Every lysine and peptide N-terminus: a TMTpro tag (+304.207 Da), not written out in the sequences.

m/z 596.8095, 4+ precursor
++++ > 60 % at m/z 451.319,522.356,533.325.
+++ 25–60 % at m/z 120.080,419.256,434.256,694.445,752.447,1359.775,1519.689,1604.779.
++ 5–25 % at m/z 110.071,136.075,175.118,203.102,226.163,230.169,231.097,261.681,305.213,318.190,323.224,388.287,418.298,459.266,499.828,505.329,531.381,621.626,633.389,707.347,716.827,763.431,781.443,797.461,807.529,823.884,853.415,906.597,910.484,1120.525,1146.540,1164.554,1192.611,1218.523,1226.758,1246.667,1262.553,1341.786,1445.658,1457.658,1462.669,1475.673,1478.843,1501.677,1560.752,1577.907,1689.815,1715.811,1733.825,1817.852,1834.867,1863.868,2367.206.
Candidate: EVFTEQADLSGITEAK and a calcium ion in place of two protons (+37.947 Da), position not fixed by the fragments
How sure: 0.90
From protein: Serine (or cysteine) peptidase inhibitor, clade A, member 3K (Serpina3k, A0A0R4J0I1)
Location: 335-350
Organism: Mus musculus
Precursor neutral mass: 2383.209 Da
Annotation: 451.319 [y(1) +K]; 226.163 [y(1)++]; 522.356 [y(2) +A]; 261.681 [y(2)++]; 752.447 [y(4) +TE]; 434.256 [b(1) +E]; 533.325 [b(2) +V]; 781.443 [b(4) +FT]; 910.484 [b(5) +E]; 1262.553 [b(8) +QAD(ca)]; 1462.669 [b(10) +LS]; 1519.689 [b(11) +G]; 1733.825 [b(13) +IT]; 633.389 [y(3)-H2O]; 1834.867 [y(14)-NH3]; 763.431 [b(4)-H2O]; 1501.677 [b(11)-H2O]; 1715.811 [b(13)-H2O]; 505.329 [a(2)]; 1192.611 [precursor++]; 203.102 [int(TE-CO)]; 231.097 [int(TE)]; 120.080 [immonium F]; 305.213 [intact tag]

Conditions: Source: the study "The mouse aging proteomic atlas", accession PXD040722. Biological source: Mus musculus. Experimental condition: strain: C57BL/6J; genotype: wild type; mixed in run: ages 6, 15, 24 and 30 months. Enzyme: trypsin. The data come from Orbitrap Fusion Lumos.